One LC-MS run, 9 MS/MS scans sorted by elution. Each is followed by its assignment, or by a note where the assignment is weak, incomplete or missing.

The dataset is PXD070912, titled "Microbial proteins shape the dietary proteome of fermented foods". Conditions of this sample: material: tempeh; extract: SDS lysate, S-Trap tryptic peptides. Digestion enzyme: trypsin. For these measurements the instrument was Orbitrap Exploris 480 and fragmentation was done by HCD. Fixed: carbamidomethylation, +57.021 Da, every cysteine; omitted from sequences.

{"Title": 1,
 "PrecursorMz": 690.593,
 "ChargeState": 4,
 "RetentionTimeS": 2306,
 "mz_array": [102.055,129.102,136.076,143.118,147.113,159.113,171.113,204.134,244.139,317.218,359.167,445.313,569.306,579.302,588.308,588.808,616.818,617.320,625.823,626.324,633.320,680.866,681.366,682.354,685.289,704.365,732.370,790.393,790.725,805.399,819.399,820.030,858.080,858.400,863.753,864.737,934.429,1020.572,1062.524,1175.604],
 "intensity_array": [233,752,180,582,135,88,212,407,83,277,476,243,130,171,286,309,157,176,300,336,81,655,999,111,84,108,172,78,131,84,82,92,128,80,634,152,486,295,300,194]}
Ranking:
1. AVGYLSGKKEETKEM[Oxidation]ASETAEATANK - about even, 60%
Neutral mass: 2758.343 Da
Fragment annotation:
immonium E	102.055
y1-H2O	129.102
immonium Y	136.076
a2	143.118
y1	147.113
b2	171.113
y6	633.320
y7	704.365
y22+++	790.393
y22+++ iso1	790.725
y8	805.399
y24+++	863.753

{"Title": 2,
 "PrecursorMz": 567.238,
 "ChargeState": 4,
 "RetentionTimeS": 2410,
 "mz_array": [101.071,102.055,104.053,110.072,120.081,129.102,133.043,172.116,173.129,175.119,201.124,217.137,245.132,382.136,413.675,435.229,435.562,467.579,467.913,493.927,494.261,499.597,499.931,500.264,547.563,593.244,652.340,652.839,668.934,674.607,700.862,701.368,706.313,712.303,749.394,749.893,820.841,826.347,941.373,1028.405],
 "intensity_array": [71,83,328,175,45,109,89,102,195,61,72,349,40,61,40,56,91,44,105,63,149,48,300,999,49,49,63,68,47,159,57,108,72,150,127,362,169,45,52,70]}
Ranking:
1. MIDEHPNLCQSDDECM[Oxidation]KK - highly likely, 90%
Intensity explained: 39% | Bond coverage: 7 of 17 | Neutral mass: 2264.923 Da | Stretches of unproven order: D3-E4, P6-Q10, D13-K18
Fragment annotation:
immonium Q	101.071
immonium E	102.055
immonium M	104.053
immonium H	110.072
y1-H2O	129.102
immonium C(cam)	133.043
a2	217.137
b2	245.132
internal DEH	382.136
y6++	413.675
y13+++	547.563
y14+++	593.244
y16+++	674.607
y17+++	712.303
y13++	820.841
y6	826.347
y7	941.373
y8	1028.405

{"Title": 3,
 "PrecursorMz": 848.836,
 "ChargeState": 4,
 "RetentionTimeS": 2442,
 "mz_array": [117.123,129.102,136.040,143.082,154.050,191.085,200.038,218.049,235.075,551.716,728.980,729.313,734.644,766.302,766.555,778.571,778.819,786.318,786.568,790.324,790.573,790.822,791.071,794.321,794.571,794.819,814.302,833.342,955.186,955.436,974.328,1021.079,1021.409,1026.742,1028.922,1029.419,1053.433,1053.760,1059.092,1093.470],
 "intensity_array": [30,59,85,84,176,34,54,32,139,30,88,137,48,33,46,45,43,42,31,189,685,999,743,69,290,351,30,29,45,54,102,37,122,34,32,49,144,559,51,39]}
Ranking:
1. SM[Oxidation]PPQCSCEDIRLNSCHSDCKSCMCTR - about even, 60%
Neutral mass: 3391.315 Da
Fragment annotation:
b2	235.075
y8++	551.716
y17+++	728.980
y17+++ iso1	729.313
y6	814.302
y24+++	1021.079
y24+++ iso1	1021.409
y25+++	1053.433

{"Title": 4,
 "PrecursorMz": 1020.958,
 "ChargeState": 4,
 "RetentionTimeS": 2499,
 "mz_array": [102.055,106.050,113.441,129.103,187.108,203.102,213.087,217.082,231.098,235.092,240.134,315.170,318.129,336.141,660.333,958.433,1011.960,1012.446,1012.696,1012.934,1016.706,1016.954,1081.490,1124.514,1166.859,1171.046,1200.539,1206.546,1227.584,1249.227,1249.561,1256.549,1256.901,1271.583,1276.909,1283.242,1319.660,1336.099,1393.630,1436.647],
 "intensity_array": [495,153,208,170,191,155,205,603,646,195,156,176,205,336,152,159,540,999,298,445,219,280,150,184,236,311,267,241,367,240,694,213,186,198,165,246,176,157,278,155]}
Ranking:
1. VSAGPGPAKPEQEAPQEEHGNTEISEDSKQNEGSTETES - highly likely, 90%
Intensity explained: 48% | Bond coverage: 11 of 38 | Neutral mass: 4079.803 Da | Stretches of unproven order: V1-S2, A3-G4, P5-A14, P15-E23, S25-S28, K29-N31, G33-E36
Fragment annotation:
immonium E	102.055
y1	106.050
b2	187.108
y2-H2O	217.082
y2	235.092
b3-H2O	240.134
b4	315.170
y3-H2O	318.129
y3	336.141
b14++	660.333
p-NH3++++	1016.706
p-NH3++++ iso1	1016.954
b31+++	1081.490
b32+++	1124.514
b23++	1171.046
b24++	1227.584
b36+++	1249.227
b36+++ iso1	1249.561
b14	1319.660
b28++	1436.647

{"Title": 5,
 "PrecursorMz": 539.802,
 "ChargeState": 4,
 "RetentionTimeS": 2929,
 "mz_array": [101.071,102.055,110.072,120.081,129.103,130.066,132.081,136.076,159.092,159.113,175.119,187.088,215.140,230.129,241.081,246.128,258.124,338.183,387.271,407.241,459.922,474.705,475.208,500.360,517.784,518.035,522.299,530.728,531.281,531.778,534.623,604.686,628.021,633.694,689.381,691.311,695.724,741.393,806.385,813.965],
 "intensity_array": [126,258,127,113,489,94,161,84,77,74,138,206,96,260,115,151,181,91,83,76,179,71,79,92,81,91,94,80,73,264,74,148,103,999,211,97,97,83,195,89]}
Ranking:
1. AWSGKEENVKKAQEALLVR - highly likely, 90%
Intensity explained: 41% | Bond coverage: 7 of 18 | Neutral mass: 2155.179 Da | Stretches of unproven order: G4-K5, E6-A15, L17-V18
Fragment annotation:
immonium Q	101.071
immonium E	102.055
immonium W	159.092
y1	175.119
a2	230.129
b2	258.124
y3	387.271
y4	500.360
y16+++	604.686
y17+++	633.694
y18+++	695.724
y14++	813.965

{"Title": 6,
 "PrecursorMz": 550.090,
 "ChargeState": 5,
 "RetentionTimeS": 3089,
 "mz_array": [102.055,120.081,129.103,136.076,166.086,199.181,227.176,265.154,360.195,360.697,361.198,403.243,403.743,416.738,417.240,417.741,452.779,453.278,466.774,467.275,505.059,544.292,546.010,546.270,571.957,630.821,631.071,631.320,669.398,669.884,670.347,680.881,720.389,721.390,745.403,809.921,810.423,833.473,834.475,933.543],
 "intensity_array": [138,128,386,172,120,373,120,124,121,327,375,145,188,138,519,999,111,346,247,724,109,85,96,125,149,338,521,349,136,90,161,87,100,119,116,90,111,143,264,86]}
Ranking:
1. LLPEKGTPEYEEMVKSHQKAYLR - about even, 60%
Neutral mass: 2745.414 Da
Fragment annotation:
immonium E	102.055
immonium Y	136.076
a2	199.181
b2	227.176
y11++	680.881
y12++	745.403
y13++	809.921
y13++ iso1	810.423

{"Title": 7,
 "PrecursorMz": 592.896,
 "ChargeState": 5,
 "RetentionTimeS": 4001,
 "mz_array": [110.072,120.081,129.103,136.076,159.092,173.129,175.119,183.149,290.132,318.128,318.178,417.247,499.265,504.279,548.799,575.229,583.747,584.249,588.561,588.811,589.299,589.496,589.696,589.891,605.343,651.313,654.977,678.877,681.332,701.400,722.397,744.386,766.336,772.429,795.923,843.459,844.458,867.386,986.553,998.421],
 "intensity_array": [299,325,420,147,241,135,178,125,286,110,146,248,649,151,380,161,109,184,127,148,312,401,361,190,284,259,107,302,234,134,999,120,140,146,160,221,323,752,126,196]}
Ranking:
1. ETHELGAHFESLADKVTDHAAANVVGNK - about even, 60%
Neutral mass: 2959.444 Da
Fragment annotation:
immonium H	110.072
immonium F	120.081
y1-H2O	129.103
y3	318.178
y4	417.247
p-H2O^5	589.299
p-NH3^5	589.496
p-NH3^5 iso1	589.696
p-NH3^5 iso2	589.891
y7	701.400
y8	772.429
y9	843.459

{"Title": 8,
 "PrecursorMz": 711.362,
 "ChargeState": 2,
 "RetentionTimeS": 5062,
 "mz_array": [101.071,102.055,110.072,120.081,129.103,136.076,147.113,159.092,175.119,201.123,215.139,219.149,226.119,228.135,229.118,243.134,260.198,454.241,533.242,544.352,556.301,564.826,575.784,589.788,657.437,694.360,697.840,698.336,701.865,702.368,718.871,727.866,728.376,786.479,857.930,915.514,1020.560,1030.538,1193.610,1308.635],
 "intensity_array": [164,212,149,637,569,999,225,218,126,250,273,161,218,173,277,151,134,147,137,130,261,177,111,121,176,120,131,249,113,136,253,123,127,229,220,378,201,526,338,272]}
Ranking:
1. LDYDEEINAVLK - almost certain, 99%
Intensity explained: 57% | Bond coverage: 9 of 11 | Neutral mass: 1420.709 Da | Stretches of unproven order: N8-V10
Fragment annotation:
immonium E	102.055
y1-H2O	129.103
immonium Y	136.076
y1	147.113
a2	201.123
internal EI-CO	215.139
internal IN	228.135
b2	229.118
internal EI	243.134
y2	260.198
y5	544.352
y6	657.437
p-H2O++	702.368
y7	786.479
y8	915.514
y9	1030.538
y10	1193.610
y11	1308.635

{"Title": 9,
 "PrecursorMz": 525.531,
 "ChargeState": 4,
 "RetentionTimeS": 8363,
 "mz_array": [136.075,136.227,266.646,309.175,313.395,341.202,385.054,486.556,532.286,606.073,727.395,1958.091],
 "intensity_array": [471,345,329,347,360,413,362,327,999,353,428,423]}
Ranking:
1. SLSFPNKPCGRSSPPSKPR - about even, 60%
Neutral mass: 2098.095 Da
Fragment annotation:
y6++	341.202
b5	532.286
y13++	727.395